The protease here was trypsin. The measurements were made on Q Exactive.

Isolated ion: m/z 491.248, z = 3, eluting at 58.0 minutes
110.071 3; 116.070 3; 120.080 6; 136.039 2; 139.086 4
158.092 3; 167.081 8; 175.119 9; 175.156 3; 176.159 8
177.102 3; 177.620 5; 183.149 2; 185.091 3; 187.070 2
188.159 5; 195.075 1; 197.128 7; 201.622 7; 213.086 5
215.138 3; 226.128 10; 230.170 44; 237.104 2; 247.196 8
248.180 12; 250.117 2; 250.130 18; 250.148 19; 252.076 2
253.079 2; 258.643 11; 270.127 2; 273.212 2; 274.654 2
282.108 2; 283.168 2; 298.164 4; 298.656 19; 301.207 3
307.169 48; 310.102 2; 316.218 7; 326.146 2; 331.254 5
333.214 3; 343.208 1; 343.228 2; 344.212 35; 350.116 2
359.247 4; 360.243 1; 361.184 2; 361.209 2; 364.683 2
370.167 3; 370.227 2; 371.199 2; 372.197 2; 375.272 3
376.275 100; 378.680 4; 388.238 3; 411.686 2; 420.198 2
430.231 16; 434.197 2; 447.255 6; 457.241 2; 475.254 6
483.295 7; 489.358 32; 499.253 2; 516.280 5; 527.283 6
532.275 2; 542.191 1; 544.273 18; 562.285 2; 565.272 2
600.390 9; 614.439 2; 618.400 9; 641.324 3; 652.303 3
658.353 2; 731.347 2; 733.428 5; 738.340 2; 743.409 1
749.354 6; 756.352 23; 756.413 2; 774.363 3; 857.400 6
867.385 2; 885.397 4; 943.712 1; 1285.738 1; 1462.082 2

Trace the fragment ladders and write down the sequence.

A precursor at m/z 491.248 with charge 3+ means a neutral mass of 1470.722 Da.

y ladder from the C-terminus, baseline water + proton = 19.018:
y1 376.275: +357.257 = K(+229.16)
y2 489.358: +113.083 = L/I
y3 618.400: +129.042 = E
y4 733.428: +115.028 = D
MH+ - last y ion: 738.30 = an unread stretch

Series: b; read from: N-terminus; start: a proton (1.007):
b1 344.212: +343.205 = N with the terminal +229.16
b2 475.254: +131.042 = M

b 475.254 plus y 733.428 differs from the neutral mass plus two protons by 264.05 = an unread stretch

The steps fix (tmt)-NM{264.05}DELK(tmt), where a mass stands for residues that they leave open. L stands for leucine or isoleucine, which have the same mass.

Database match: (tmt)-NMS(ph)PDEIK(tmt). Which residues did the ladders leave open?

- S(ph)P: calculated 264.051, observed 264.05
Calculated mass 1470.720 Da; observed 1470.722 Da.

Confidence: 99%
Peak labels: 376.275 -> y(1), 489.358 -> y(2), 618.400 -> y(3), 733.428 -> y(4), 344.212 -> b(1), 475.254 -> b(2), 359.247 -> y(1)-NH3, 600.390 -> y(3)-H2O, 457.241 -> b(2)-H2O, 544.273 -> b(3)-H3PO4, 641.324 -> b(4)-H3PO4, 756.352 -> b(5)-H3PO4, 885.397 -> b(6)-H3PO4, 316.218 -> a(1), 447.255 -> a(2), 230.170 -> intact tag